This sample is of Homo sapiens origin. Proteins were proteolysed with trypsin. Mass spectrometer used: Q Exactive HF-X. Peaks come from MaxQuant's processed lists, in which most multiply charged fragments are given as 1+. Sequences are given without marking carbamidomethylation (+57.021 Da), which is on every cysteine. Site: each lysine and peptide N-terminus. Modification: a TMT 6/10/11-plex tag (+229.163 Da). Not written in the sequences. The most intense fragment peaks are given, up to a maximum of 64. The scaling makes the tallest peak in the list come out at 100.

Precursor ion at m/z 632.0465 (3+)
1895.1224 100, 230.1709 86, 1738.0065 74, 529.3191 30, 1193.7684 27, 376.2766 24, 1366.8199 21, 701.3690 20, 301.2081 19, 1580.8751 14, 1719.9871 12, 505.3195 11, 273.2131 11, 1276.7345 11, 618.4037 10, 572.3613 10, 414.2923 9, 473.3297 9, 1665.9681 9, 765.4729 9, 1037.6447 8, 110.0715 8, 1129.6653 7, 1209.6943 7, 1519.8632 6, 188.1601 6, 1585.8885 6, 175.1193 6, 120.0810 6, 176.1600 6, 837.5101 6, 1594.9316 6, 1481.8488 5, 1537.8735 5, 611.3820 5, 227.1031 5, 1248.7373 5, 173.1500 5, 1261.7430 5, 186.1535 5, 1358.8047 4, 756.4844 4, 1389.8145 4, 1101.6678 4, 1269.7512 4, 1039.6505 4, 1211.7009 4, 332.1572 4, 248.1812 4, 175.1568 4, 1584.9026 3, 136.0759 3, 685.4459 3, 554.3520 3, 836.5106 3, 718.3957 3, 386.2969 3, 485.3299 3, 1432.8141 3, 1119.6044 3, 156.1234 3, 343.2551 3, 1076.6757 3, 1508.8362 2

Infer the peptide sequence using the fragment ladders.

The neutral mass is 1893.118 Da for the 3+ precursor at m/z 632.0465.

y series (read from the C-terminus; start 19.018, water plus a proton):
y1 376.2766: +357.2588 = K(+229.16)
y2 505.3195: +129.0429 = E
y3 618.4037: +113.0842 = L/I
y4 765.4729: +147.0692 = F
y5 836.5106: +71.0377 = A
y6 1193.7684: +357.2578 = K(+229.16)
Gap between the last y ion and the whole peptide (MH+): 700.36 = a gap of unknown composition

b series (read from the N-terminus; start 1.007, a proton):
b1 301.2081: +300.2008 = A with the terminal +229.16
b2 414.2923: +113.0842 = L/I
b3 529.3191: +115.0268 = D
b5 701.3690: +172.0499 = a gap that could be D + G
b7 1129.6653: +428.2963 = a gap that could be A + K(+229.16)
b8 1276.7345: +147.0692 = F
b9 1389.8145: +113.0800 = L/I
Whole peptide (MH+, less water) minus the last b ion: 486.30 = a gap that could be E + K(+229.16)

That gives ALD(172.0499 Da)KAFLEK; these steps do not settle the rest. Leu and Ile weigh the same, so both are written L.

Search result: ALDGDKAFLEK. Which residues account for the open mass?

GD accounts for the 172.0499 gap (calc. 172.048).
Whole peptide: calculated 1893.118 Da, measured 1893.118.

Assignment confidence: secure, 99%
Fragment ions: 376.2766 [y1], 505.3195 [y2], 618.4037 [y3], 765.4729 [y4], 836.5106 [y5], 1193.7684 [y6], 301.2081 [b1], 414.2923 [b2], 529.3191 [b3], 701.3690 [b5], 1129.6653 [b7], 1276.7345 [b8], 1389.8145 [b9], 273.2131 [a1], 386.2969 [a2], 1101.6678 [a7], 1248.7373 [a8], 120.0810 [Imm-F], 230.1709 [whole tag]